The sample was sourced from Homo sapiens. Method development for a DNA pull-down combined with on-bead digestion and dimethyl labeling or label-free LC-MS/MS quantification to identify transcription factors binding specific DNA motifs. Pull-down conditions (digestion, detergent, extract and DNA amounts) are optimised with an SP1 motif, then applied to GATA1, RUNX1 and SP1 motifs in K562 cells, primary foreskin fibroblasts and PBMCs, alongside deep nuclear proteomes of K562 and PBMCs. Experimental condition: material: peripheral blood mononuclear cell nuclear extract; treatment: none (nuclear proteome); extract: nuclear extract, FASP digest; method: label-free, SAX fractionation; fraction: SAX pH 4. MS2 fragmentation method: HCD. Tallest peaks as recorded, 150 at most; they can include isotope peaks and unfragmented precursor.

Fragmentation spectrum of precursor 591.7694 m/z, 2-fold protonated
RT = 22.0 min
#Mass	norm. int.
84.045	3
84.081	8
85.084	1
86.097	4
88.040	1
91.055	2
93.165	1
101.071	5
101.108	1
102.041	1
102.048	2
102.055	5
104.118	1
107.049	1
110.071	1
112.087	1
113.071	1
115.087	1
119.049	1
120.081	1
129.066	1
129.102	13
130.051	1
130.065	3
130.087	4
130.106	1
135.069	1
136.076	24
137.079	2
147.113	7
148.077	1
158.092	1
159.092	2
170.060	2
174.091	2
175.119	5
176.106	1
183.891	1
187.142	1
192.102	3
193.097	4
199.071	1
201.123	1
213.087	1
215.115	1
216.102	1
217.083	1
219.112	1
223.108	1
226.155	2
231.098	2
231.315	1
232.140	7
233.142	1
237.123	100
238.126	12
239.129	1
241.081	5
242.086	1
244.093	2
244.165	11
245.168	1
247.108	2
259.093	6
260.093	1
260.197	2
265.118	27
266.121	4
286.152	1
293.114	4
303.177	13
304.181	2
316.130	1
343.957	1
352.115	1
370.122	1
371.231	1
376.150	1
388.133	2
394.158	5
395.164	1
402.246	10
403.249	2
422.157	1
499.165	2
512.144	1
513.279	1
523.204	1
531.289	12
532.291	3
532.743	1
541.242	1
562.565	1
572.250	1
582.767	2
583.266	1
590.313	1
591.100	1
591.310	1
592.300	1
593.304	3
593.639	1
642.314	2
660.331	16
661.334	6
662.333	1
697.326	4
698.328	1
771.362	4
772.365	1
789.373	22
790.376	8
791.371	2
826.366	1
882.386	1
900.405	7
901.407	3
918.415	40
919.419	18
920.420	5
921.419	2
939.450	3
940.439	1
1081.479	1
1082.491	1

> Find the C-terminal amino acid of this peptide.
Arginine, i.e. R.

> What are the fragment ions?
[(84.045, "immonium E-H2O"), (101.071, "internal AG-CO"), (102.055, "immonium E"), (112.087, "immonium R-NH3"), (129.066, "internal AG"), (136.076, "immonium Y"), (137.079, "immonium Y M+1"), (158.092, "y1-NH3"), (175.119, "y1"), (215.115, "y2-NH3"), (231.098, "internal EE-CO"), (232.140, "y2"), (233.142, "y2 M+1"), (237.123, "a2"), (238.126, "a2 M+1"), (239.129, "a2 M+2"), (241.081, "internal EE-H2O"), (242.086, "internal EE-H2O M+1"), (247.108, "b2-H2O"), (259.093, "internal EE"), (260.093, "internal EE M+1"), (265.118, "b2"), (266.121, "b2 M+1"), (286.152, "y3-NH3"), (293.114, "internal YE"), (303.177, "y3"), (304.181, "y3 M+1"), (370.122, "internal EEE-H2O"), (376.150, "b3-H2O"), (388.133, "internal EEE"), (394.158, "b3"), (395.164, "b3 M+1"), (402.246, "y4"), (403.249, "y4 M+1"), (422.157, "internal YEE"), (513.279, "y5-H2O"), (523.204, "b4"), (531.289, "y5"), (532.291, "y5 M+1"), (541.242, "y9 2+"), (582.767, "p-H2O 2+"), (583.266, "p-H2O 2+ M+1"), (642.314, "y6-H2O"), (660.331, "y6"), (661.334, "y6 M+1"), (662.333, "y6 M+2"), (771.362, "y7-H2O"), (772.365, "y7-H2O M+1"), (789.373, "y7"), (790.376, "y7 M+1"), (900.405, "y8-H2O"), (901.407, "y8-H2O M+1"), (918.415, "y8"), (919.419, "y8 M+1"), (920.420, "y8 M+2"), (921.419, "y8 M+3"), (1081.479, "y9"), (1082.491, "y9 M+1")]

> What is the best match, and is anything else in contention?
TYEEEEVAGR
Assignment confidence: 0.99

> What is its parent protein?
Zinc finger and BTB domain-containing protein 7B (ZBTB7B, O15156), residues 232 to 241.